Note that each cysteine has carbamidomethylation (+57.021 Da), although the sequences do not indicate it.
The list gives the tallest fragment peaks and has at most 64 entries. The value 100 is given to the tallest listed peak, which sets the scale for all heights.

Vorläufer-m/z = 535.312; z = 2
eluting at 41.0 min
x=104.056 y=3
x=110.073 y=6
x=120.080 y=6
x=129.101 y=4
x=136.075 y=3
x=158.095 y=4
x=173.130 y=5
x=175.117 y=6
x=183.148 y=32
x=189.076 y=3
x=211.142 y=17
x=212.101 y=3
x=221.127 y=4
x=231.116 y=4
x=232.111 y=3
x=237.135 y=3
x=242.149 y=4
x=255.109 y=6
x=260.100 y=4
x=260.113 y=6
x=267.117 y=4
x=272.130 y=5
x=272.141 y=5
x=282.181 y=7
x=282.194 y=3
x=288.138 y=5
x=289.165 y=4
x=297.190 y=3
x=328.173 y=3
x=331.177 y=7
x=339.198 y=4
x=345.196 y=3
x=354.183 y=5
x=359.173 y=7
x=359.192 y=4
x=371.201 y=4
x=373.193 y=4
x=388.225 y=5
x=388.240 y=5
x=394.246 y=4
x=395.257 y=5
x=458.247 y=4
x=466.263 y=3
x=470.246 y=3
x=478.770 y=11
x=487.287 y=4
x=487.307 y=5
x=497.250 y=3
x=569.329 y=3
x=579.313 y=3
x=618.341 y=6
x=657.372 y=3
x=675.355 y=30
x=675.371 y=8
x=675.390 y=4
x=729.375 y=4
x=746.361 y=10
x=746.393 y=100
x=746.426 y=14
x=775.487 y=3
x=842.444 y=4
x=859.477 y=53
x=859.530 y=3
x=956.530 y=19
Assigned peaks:
175.117 y1 +R
289.165 y2 +N
388.225 y3 +V
487.307 y4 +V
618.341 y5 +M
675.355 y6 +G
746.393 y7 +A
859.477 y8 +I
956.530 y9 +P
478.770 y9^2+
211.142 b2 +IP
395.257 b4 +IA
158.095 y1-17
272.130 y2-17
371.201 y3-17
729.375 y7-17
842.444 y8-17
470.246 y9-17^2+
183.148 a2
231.116 internal MV
242.149 internal IAG
282.181 internal PIA
288.138 internal GMV
339.198 internal PIAG
359.173 internal AGMV
Sequences that fit:
1) IPIAGMVVNR	near certain, 99%
Modifications: none | Formula: C47H84N14O12S | Matched intensity: 67% | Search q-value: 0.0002 | Taxon: Mus musculus | Neutral mass: 1068.609 Da

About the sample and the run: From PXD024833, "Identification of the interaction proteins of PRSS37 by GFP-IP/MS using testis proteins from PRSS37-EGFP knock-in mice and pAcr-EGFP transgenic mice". Derived from Mus musculus. Sample conditions: material: testis; genotype: PRSS37-EGFP knock-in heterozygous; extract: anti-GFP immunoprecipitation. The proteins were cleaved with trypsin. Which instrument? TripleTOF 5600.